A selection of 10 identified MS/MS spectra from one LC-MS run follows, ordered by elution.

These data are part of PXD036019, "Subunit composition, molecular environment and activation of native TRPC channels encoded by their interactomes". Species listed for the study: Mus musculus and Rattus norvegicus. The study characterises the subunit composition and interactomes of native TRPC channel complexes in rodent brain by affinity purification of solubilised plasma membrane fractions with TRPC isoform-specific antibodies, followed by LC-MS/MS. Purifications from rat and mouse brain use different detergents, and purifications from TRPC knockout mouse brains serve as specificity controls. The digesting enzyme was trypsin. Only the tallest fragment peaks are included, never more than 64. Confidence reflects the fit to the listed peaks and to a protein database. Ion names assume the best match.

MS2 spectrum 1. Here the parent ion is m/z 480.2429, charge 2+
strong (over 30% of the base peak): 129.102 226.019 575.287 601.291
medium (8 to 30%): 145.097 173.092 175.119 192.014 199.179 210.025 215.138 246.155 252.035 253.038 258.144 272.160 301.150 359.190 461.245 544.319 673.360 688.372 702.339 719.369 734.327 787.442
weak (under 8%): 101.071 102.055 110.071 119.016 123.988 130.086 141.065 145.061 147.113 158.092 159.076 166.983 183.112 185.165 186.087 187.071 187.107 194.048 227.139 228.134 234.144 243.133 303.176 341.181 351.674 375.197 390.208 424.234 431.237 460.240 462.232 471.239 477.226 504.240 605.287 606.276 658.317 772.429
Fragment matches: 175.119 y1 +R; 246.155 y2 +A; 375.197 y3 +E; 504.240 y4 +E; 601.291 y5 +P; 301.150 y5++; 702.339 y6 +T; 351.674 y6++; 145.061 b2 +SG; 258.144 b3 +L; 359.190 b4 +T; 158.092 y1-NH3; 341.181 b4-H2O; 471.239 prec-H2O++; 102.055 immonium E
Best hit: SGLTPEEAR
Estimated confidence: secure
Other possibilities: -
Apparently also in the isolation window: TAVINAASGR (2+, m/z 480.27): 173.092 b2; 272.160 b3; 390.208 y4; 461.245 y5; 575.287 y6; 688.372 y7; 787.442 y8

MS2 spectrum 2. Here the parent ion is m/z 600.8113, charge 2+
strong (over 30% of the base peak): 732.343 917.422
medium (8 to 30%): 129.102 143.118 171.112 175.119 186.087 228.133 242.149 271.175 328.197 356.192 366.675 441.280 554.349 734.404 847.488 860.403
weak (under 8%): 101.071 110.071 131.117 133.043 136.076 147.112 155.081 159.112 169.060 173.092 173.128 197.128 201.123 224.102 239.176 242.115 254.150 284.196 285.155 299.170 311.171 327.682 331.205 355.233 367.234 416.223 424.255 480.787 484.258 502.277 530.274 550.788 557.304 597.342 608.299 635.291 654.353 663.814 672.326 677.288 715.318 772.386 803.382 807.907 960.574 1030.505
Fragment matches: 175.119 y1 +R; 635.291 y6; 732.343 y7 +P; 366.675 y7++; 803.382 y8 +A; 860.403 y9 +G; 917.422 y10 +G; 1030.505 y11 +L; 171.112 b2 +GL; 284.196 b3 +L; 715.318 y7-NH3; 143.118 a2; 155.081 int(PG); 173.092 int(TA); 186.087 int(GGA); 228.133 int(LGG); 299.170 int(LGGA); 133.043 immonium C(cam)
Best hit: GLLGGAPGC(+57.02)TAAR
Estimated confidence: secure
Other possibilities: -

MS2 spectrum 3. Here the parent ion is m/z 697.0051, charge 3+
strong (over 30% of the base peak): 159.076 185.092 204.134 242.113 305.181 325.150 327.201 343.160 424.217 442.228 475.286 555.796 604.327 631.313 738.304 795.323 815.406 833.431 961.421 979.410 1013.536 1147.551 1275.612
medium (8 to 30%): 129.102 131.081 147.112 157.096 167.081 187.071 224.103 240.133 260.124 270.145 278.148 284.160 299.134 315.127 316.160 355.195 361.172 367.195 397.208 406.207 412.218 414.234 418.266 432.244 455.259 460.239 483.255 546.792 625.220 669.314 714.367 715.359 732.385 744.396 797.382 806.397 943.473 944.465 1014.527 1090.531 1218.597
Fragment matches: 631.313 y6; 316.160 y6++; 744.396 y7 +L; 1013.536 y10 +PTA; 555.796 y11++ +P; 625.220 b6; 738.304 b7 +L; 795.323 b8 +G; 979.410 b10 +PS; 546.792 y11-H2O++; 224.103 int(GPS-H2O); 242.113 int(GPS); 270.145 int(PTA); 343.160 int(PSSA); 355.195 int(LGPS); 367.195 int(PPTA); 1014.527 y10 isotope
Best hit: (-17.03)-QSSHSDLGPSPPTALPSSANR
Estimated confidence: probable
Other possibilities: -
Apparently also in the isolation window: SATTVPSGLGAGEQTQEGLTGK (3+, m/z 697.02): 147.112 y1; 159.076 b2; 204.134 y2; 260.124 b3; 305.181 y3; 361.172 b4; 418.266 y4; 460.239 b5; 475.286 y5; 604.327 y6; 732.385 y7; 833.431 y8; 1090.531 y10; 1147.551 y11; 1218.597 y12; 1275.612 y13

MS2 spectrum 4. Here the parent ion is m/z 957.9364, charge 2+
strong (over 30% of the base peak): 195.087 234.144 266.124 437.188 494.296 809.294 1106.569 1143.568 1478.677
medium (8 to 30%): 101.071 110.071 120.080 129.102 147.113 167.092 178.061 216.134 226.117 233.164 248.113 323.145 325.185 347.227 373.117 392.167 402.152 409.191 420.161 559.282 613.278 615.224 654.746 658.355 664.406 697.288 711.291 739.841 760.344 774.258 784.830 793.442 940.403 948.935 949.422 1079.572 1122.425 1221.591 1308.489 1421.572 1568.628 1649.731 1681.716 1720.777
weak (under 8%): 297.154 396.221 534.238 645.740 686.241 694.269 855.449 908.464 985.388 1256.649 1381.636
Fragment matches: 147.113 y1 +K; 234.144 y2 +S; 347.227 y3 +I; 494.296 y4 +F; 664.406 y6 +GI; 793.442 y7 +E; 908.464 y8 +D; 1106.569 y10 +PT; 1221.591 y11 +D; 1381.636 y12 +C(+57.02); 1478.677 y13 +P; 739.841 y13++; 1649.731 y15 +GN; 1720.777 y16 +A; 195.087 b2 +GH; 266.124 b3 +A; 323.145 b4 +G; 437.188 b5 +N; 534.238 b6 +P; 694.269 b7 +C(+57.02); 809.294 b8 +D; 1122.425 b11 +PTD; 1308.489 b13 +EG; 654.746 b13++; 1421.572 b14 +I; 711.291 b14++; 1568.628 b15 +F; 784.830 b15++; 1681.716 b16 +I; 129.102 y1-H2O; 216.134 y2-H2O; 248.113 b3-H2O; 420.161 b5-NH3; 645.740 b13-H2O++; 167.092 a2; 409.191 a5; 948.935 prec-H2O++; 949.422 prec-NH3++; 373.117 int(PC(+57.02)D); 613.278 int(PTDEGI); 686.241 int(PC(+57.02)DPTD); 110.071 immonium H; 120.080 immonium F
Best hit: GHAGNPC(+57.02)DPTDEGIFISK
Estimated confidence: secure
Other possibilities: -

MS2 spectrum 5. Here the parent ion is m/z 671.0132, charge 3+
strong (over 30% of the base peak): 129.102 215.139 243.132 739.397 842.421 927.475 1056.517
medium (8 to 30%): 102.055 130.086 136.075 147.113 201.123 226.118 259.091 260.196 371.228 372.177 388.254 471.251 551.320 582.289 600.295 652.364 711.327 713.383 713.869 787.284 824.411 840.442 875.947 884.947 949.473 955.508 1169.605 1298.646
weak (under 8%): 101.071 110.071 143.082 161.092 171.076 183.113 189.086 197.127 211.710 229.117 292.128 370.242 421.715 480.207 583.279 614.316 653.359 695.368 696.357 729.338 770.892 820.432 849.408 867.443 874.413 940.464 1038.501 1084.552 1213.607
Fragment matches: 147.113 y1 +K; 260.196 y2 +L; 388.254 y3 +Q; 551.320 y4 +Y; 652.364 y5 +T; 739.397 y6 +S; 840.442 y7 +T; 927.475 y8 +S; 1056.517 y9 +E; 1169.605 y10 +I; 1298.646 y11 +E; 713.869 y12++ +K; 770.892 y13++ +N; 820.432 y14++ +V; 884.947 y15++ +E; 949.473 y16++ +E; 243.132 b2 +LE; 372.177 b3 +E; 471.251 b4 +V; 713.383 b6 +NK; 842.421 b7 +E; 421.715 b7++; 955.508 b8 +I; 1084.552 b9 +E; 129.102 y1-H2O; 130.086 y1-NH3; 370.242 y3-H2O; 371.228 y3-NH3; 1038.501 y9-H2O; 875.947 y15-H2O++; 940.464 y16-H2O++; 695.368 b6-H2O; 696.357 b6-NH3; 824.411 b7-H2O; 215.139 a2; 161.092 int(ST-CO); 171.076 int(ST-H2O); 189.086 int(ST); 201.123 int(EV-CO); 229.117 int(EV); 259.091 int(EE); 292.128 int(YQ); 480.207 int(STYQ); 101.071 immonium Q; 102.055 immonium E; 136.075 immonium Y; 653.359 y5 isotope
Best hit: LEEVNKEIESTSTYQLK
Estimated confidence: secure
Other possibilities: -

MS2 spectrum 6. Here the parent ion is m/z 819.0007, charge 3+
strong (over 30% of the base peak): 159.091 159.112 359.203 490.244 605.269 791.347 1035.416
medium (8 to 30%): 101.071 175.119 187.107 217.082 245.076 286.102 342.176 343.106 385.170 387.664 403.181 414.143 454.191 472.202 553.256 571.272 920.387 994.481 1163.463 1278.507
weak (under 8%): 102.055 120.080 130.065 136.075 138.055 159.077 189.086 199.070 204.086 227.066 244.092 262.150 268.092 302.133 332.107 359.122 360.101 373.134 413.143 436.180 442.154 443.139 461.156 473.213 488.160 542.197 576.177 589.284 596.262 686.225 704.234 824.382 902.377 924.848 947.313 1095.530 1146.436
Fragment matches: 175.119 y1 +R; 262.150 y2 +S; 359.203 y3 +P; 490.244 y4 +M; 605.269 y5 +D; 791.347 y6 +W; 920.387 y7 +E; 1035.416 y8 +D; 1278.507 y10 +DQ; 187.107 b2 +SV; 302.133 b3 +D; 403.181 b4 +T; 589.284 b6 +SV; 342.176 y3-NH3; 473.213 y4-NH3; 387.664 y6-NH3++; 902.377 y7-H2O; 924.848 y15-H2O++; 385.170 b4-H2O; 472.202 b5-H2O; 571.272 b6-H2O; 159.112 a2; 189.086 int(TS); 199.070 int(DT-H2O); 217.082 int(DT); 227.066 int(DE-H2O); 244.092 int(DQ); 245.076 int(DE); 332.107 int(TDD); 359.122 int(DQD); 360.101 int(DDE); 373.134 int(EDQ); 461.156 int(TDDE); 488.160 int(DEDQ); 101.071 immonium Q; 102.055 immonium E; 159.091 immonium W
Best hit: SVDTSVQTDDEDQDEWDMPSR
Estimated confidence: secure
Other possibilities: -

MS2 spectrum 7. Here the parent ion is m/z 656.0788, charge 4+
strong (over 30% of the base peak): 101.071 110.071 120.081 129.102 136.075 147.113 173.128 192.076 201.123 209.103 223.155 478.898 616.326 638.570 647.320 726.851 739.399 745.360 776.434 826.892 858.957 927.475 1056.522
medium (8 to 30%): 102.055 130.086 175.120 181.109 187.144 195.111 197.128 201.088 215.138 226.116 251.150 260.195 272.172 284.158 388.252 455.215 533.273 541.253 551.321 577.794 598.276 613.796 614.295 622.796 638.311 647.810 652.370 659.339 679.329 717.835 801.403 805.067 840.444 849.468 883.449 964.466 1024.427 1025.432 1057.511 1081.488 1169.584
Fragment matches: 147.113 y1 +K; 260.195 y2 +L; 388.252 y3 +Q; 551.321 y4 +Y; 652.370 y5 +T; 739.399 y6 +S; 840.444 y7 +T; 927.475 y8 +S; 1056.522 y9 +E; 1169.584 y10 +I; 805.067 y20+++; 638.311 y21++++ +H; 209.103 b2 +AH; 1081.488 b9; 541.253 b9++; 598.276 b10++ +N; 726.851 b12++ +KE; 745.360 b19+++; 129.102 y1-H2O; 130.086 y1-NH3; 717.835 b12-H2O++; 181.109 a2; 101.071 immonium Q; 102.055 immonium E; 110.071 immonium H; 136.075 immonium Y; 638.570 y21++++ isotope; 1057.511 y9 isotope
Best hit: AHMDRLEEVNKEIESTSTYQLK
Estimated confidence: secure
Other possibilities: -

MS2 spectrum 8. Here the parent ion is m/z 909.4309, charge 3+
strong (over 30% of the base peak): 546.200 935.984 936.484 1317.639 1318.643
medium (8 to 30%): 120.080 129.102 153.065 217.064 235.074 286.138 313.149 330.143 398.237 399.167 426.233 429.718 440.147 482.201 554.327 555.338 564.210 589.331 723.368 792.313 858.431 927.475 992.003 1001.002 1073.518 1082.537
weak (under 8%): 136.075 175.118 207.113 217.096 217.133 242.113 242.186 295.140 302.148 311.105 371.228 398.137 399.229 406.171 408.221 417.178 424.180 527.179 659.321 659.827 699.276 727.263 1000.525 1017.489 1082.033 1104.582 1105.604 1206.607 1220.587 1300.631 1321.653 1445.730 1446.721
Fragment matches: 175.118 y1 +R; 589.331 y5; 858.431 y8 +PGD; 429.718 y8++; 1073.518 y11 +GGT; 1220.587 y12 +F; 1317.639 y13 +P; 659.321 y13++; 1445.730 y14 +K; 723.368 y14++; 935.984 y19++; 1082.033 y21++ +YE; 330.143 b3 +(-17.03)-QAF; 417.178 b4 +S; 564.210 b5 +M(+15.99); 727.263 b6 +Y; 927.475 y19-NH3++; 992.003 y20-NH3++; 399.167 b4-H2O; 546.200 b5-H2O; 792.313 b7-CH4SO; 302.148 a3; 699.276 a6; 217.064 int(SM(+15.99)-H2O); 235.074 int(SM(+15.99)); 242.113 int(PGS); 242.186 int(LK); 311.105 int(M(+15.99)Y); 313.149 int(PGSA); 398.137 int(SM(+15.99)Y); 426.233 int(PGSAL); 440.147 int(M(+15.99)YE); 527.179 int(SM(+15.99)YE); 554.327 int(PGSALK); 120.080 immonium F; 136.075 immonium Y; 555.338 int(PGSALK) isotope; 659.827 y13++ isotope; 1318.643 y13 isotope; 1446.721 y14 isotope
Best hit: (-17.03)-QAFSM(+15.99)YEPGSALKPFGGTPGDELATR
Estimated confidence: probable
Other possibilities: -

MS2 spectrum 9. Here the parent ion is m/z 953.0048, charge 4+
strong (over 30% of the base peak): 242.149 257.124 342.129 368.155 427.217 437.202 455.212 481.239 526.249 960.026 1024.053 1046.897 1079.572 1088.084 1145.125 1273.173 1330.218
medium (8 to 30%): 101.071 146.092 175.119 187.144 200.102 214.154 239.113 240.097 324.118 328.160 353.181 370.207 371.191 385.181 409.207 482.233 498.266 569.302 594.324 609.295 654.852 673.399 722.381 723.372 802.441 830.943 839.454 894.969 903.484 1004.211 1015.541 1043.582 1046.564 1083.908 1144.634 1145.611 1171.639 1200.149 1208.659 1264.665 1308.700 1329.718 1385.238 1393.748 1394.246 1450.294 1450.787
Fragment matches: 175.119 y1 +R; 673.399 y5; 802.441 y6 +E; 1043.582 y8 +QL; 1171.639 y9 +Q; 1308.700 y10 +H; 654.852 y10++; 839.454 y13++ +QQL; 903.484 y14++ +Q; 960.026 y15++ +L; 1024.053 y16++ +Q; 1088.084 y17++ +Q; 1144.634 y18++ +I; 1208.659 y19++ +Q; 1273.173 y20++ +E; 1329.718 y21++ +L; 1450.294 y23++ +LQ; 342.129 b3 +(-17.03)-QET; 455.212 b4 +L; 526.249 b5 +A; 830.943 y13-NH3++; 894.969 y14-NH3++; 1015.541 y16-NH3++; 1079.572 y17-NH3++; 1200.149 y19-NH3++; 1385.238 y22-NH3++; 324.118 b3-H2O; 437.202 b4-H2O; 427.217 a4; 200.102 int(AQ); 214.154 int(QL-CO); 242.149 int(QL); 257.124 int(QQ); 328.160 int(AQQ); 353.181 int(QLE-H2O); 370.207 int(QQL); 371.191 int(QLE); 385.181 int(QQQ); 498.266 int(QQQL); 101.071 immonium Q; 1145.125 y18++ isotope; 1145.611 y18++ 2nd isotope; 1330.218 y21++ isotope; 1450.787 y23++ isotope
Best hit: (-17.03)-QETLAQQQLQLEQIQQLQQQLHQQLEEQKLR
Estimated confidence: secure
Other possibilities: -

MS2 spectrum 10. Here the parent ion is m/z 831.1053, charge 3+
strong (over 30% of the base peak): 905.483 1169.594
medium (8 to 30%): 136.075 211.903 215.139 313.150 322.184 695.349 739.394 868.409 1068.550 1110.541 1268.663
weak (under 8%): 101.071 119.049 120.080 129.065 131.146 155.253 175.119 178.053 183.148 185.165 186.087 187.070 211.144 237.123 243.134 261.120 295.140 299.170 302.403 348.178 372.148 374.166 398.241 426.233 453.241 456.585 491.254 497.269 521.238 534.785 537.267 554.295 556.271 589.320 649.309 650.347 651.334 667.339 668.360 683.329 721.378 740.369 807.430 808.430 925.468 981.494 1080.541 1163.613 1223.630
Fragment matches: 175.119 y1 +R; 322.184 y2 +F; 695.349 y5 +PFE; 348.178 y5++; 808.430 y6 +L; 905.483 y7 +P; 453.241 y7++; 1068.550 y8 +Y; 534.785 y8++; 1169.594 y9 +T; 1268.663 y10 +V; 243.134 b2 +EL; 668.360 b6; 739.394 b7 +A; 925.468 b9 +GE; 1110.541 b11 +GQ; 1223.630 b12 +L; 537.267 b5-H2O; 650.347 b6-H2O; 651.334 b6-NH3; 721.378 b7-H2O; 215.139 a2; 129.065 int(AG); 183.148 int(LP-CO); 186.087 int(GQ); 187.070 int(GE); 211.144 int(LP); 261.120 int(YP); 295.140 int(PSQ-H2O); 299.170 int(GQL); 313.150 int(PSQ); 372.148 int(GEGQ); 374.166 int(PFE); 398.241 int(GQLV); 426.233 int(LPSQ); 497.269 int(PSQLA); 521.238 int(PFEF); 554.295 int(PSQLAG); 101.071 immonium Q; 120.080 immonium F; 136.075 immonium Y
Best hit: ELPSQLAGEGQLVTYPLPFEFR
Estimated confidence: probable
Other possibilities: -